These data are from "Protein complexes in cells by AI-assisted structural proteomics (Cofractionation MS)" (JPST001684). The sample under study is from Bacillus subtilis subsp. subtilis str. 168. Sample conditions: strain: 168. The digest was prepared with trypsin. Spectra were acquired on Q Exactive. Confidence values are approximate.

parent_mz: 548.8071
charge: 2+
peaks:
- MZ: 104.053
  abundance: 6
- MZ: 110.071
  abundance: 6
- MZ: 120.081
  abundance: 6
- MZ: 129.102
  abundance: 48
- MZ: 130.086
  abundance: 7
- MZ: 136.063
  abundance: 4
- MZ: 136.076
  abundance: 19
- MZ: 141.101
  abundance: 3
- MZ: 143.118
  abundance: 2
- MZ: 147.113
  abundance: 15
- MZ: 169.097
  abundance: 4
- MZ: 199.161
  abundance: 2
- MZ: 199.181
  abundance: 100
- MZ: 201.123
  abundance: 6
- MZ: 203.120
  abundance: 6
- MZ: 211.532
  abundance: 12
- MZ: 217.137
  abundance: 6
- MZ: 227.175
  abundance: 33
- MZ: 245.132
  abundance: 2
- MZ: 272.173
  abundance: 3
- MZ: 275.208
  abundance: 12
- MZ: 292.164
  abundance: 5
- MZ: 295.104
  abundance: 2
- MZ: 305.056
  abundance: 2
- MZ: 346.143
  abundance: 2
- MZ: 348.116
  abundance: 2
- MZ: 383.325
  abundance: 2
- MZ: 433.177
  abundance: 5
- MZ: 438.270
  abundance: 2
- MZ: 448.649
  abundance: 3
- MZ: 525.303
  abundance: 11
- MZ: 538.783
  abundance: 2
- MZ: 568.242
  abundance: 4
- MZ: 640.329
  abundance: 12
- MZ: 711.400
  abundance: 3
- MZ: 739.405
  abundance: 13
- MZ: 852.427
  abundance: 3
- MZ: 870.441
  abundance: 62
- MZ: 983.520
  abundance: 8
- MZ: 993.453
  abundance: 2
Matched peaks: 199.181 a2 | 870.441 y7 | 129.102 y1-H2O | 227.175 b2 | 136.076 immonium Y | 147.113 y1 | 739.405 y6 | 640.329 y5 | 275.208 y2 | 525.303 y4 | 983.520 y8 | 130.086 y1-NH3 | 104.053 immonium M | 217.137 internal IM-CO | 433.177 internal MVDS | 292.164 internal YK | 852.427 y7-H2O | 438.270 y3 | 245.132 internal IM | 346.143 internal MVD
Interpretation: IIMVDSYKK (prob. 0.70) / LIMVDSYKK (prob. 0.25)
The I/L forms fit the peaks equally well.